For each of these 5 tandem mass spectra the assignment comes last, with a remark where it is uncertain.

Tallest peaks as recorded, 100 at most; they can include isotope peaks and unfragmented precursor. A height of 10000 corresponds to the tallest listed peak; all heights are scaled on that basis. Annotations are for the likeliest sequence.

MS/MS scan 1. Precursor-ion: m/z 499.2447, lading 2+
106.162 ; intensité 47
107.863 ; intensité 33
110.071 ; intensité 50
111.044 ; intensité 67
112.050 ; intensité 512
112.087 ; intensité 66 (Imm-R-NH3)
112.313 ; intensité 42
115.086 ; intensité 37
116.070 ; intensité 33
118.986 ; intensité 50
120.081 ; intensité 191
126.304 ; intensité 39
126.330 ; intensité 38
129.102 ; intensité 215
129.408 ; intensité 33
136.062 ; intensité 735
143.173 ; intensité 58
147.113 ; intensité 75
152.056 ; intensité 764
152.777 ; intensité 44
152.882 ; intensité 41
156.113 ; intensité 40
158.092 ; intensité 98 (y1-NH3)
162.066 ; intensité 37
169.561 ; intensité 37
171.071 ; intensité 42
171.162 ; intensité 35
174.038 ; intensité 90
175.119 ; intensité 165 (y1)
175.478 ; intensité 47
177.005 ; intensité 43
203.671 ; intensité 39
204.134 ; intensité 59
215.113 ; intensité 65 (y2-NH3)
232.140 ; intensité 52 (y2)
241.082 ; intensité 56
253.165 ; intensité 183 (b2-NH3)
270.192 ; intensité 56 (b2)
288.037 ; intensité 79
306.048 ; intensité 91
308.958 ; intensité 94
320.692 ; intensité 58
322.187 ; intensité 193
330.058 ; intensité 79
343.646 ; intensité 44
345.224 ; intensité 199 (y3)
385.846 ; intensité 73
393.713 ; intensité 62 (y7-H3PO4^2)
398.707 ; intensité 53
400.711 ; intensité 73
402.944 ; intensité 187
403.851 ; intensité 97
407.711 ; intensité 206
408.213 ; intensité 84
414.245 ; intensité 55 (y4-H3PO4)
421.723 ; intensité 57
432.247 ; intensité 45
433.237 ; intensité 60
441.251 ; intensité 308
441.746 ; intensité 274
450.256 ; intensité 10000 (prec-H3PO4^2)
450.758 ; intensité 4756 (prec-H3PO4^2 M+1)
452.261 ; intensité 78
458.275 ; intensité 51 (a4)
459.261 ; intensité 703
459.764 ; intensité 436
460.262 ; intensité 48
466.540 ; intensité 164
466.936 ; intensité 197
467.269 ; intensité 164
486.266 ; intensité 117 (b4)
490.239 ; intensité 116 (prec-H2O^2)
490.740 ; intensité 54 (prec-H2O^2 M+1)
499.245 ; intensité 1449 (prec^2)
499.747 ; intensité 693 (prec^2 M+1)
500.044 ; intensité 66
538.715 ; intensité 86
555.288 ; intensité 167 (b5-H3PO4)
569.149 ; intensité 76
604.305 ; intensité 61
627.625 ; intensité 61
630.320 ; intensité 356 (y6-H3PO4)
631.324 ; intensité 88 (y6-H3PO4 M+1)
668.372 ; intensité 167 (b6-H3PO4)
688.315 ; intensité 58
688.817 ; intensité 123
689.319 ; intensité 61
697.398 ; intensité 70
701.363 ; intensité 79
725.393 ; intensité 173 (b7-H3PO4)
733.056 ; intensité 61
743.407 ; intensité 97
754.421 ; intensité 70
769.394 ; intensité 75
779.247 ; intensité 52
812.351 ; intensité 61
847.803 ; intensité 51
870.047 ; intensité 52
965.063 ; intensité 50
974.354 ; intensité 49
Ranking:
1. LRSES[Phospho]LGR (90%)
2. LRS[Phospho]ESLGR (10%)
The peaks do not settle the modification site.

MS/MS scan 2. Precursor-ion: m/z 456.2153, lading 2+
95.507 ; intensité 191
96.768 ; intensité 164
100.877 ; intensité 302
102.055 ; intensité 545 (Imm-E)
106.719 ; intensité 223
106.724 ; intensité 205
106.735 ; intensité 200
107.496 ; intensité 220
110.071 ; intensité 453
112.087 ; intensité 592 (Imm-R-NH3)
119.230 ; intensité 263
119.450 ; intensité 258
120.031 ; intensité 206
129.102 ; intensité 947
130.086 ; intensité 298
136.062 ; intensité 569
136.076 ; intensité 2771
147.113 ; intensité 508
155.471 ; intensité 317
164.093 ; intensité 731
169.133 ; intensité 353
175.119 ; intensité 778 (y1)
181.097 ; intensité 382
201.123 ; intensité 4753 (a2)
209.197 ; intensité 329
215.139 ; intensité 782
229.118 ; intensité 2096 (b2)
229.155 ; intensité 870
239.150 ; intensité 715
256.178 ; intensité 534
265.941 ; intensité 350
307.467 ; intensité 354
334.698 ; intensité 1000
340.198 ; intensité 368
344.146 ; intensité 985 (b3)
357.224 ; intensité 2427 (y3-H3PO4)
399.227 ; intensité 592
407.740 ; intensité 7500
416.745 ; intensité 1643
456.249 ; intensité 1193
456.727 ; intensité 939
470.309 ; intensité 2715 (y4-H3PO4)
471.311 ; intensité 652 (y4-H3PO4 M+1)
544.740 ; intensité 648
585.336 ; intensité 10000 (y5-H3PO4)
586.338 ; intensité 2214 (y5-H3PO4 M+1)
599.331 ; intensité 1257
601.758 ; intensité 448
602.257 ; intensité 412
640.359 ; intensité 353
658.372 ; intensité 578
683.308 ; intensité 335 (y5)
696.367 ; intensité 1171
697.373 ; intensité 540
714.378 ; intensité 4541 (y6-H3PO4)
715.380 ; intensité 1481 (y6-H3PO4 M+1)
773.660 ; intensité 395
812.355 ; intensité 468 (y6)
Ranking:
1. VEDIIS[Phospho]R (99%)

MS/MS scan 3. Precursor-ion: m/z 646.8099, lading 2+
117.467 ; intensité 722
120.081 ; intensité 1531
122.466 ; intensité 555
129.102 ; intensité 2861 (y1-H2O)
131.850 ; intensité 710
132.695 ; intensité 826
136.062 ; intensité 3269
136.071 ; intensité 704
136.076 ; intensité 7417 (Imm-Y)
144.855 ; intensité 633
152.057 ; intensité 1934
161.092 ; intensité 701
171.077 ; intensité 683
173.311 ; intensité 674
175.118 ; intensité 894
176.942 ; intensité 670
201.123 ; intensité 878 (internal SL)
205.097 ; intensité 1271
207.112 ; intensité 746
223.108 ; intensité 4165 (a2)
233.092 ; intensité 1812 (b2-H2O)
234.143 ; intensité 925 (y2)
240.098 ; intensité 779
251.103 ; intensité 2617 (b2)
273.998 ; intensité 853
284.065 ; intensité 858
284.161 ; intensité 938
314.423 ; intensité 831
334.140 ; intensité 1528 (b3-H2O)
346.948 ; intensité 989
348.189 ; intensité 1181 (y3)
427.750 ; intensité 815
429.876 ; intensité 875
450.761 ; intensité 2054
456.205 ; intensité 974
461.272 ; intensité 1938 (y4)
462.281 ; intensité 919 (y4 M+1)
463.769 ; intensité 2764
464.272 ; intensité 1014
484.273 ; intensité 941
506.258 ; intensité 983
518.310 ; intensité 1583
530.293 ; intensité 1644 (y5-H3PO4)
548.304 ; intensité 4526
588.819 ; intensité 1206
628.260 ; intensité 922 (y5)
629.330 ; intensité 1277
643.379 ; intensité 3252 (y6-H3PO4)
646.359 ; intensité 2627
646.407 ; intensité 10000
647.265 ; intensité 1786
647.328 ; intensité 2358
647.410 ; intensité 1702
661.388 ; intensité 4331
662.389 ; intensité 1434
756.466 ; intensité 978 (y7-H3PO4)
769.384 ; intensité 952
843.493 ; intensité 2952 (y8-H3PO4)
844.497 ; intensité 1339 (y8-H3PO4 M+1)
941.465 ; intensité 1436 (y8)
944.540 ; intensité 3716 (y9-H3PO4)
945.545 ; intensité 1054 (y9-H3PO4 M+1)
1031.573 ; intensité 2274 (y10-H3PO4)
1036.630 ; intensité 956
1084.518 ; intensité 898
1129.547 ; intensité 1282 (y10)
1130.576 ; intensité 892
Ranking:
1. YSTSLLS[Phospho]LNSK (95%)
2. YSTS[Phospho]LLSLNSK (5%)
The peaks do not settle the modification site.

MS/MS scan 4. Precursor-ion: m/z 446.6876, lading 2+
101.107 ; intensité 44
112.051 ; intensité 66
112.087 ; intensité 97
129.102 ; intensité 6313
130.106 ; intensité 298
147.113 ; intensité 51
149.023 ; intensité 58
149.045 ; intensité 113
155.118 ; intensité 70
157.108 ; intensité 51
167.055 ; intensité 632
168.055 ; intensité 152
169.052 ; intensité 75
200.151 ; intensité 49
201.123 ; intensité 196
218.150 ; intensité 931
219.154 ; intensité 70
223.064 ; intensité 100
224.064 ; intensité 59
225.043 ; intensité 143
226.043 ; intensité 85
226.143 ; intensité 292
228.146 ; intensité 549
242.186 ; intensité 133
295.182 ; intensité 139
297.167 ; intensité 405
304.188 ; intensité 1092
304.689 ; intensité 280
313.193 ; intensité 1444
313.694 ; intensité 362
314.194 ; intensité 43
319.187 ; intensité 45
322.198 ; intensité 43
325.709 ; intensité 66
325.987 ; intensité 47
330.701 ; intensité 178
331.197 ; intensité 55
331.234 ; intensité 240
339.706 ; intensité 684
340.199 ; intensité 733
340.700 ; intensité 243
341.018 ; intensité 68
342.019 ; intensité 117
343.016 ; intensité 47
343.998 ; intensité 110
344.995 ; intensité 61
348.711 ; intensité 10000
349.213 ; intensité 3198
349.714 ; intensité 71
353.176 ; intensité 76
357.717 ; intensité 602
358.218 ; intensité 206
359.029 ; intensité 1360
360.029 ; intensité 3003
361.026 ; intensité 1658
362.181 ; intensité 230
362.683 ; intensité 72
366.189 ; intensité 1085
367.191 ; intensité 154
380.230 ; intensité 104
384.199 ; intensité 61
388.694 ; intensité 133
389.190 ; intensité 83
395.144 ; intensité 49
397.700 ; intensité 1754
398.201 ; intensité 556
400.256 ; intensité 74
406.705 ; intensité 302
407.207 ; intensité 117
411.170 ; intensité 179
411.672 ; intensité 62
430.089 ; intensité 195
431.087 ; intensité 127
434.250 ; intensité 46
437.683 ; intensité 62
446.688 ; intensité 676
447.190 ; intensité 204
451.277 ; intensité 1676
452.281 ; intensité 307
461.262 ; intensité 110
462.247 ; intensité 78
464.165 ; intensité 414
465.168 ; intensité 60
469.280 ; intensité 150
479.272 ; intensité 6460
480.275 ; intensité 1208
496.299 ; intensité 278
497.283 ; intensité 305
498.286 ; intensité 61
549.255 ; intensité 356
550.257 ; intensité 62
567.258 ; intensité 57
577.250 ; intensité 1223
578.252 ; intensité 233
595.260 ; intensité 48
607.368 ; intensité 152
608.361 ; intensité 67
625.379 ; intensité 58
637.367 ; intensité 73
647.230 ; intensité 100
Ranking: unknown

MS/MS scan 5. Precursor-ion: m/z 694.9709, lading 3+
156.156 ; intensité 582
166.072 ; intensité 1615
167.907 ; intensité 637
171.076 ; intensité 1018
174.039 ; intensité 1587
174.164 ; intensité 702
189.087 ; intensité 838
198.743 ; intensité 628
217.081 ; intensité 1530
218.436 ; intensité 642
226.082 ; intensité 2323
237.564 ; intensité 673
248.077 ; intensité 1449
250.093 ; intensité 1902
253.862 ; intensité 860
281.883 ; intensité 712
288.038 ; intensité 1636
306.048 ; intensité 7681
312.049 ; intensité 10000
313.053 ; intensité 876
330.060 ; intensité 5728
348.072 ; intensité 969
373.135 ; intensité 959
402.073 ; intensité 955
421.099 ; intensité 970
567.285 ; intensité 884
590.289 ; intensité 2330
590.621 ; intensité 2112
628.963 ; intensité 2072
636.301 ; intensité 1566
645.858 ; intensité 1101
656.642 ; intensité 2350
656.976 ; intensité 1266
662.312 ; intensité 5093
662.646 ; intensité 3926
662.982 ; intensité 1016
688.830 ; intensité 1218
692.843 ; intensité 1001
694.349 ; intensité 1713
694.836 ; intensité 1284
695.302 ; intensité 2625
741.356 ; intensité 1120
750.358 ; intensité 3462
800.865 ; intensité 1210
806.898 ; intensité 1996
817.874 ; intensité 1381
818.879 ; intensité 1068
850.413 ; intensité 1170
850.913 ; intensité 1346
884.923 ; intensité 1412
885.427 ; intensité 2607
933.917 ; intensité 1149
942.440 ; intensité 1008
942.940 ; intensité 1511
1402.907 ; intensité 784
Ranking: no reliable match

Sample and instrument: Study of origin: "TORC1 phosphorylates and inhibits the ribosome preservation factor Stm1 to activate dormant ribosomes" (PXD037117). The study covers Saccharomyces cerevisiae and Homo sapiens. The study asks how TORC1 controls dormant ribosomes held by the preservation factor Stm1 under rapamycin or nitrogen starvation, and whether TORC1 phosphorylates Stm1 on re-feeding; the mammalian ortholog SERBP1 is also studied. Instrument = Orbitrap Fusion Lumos.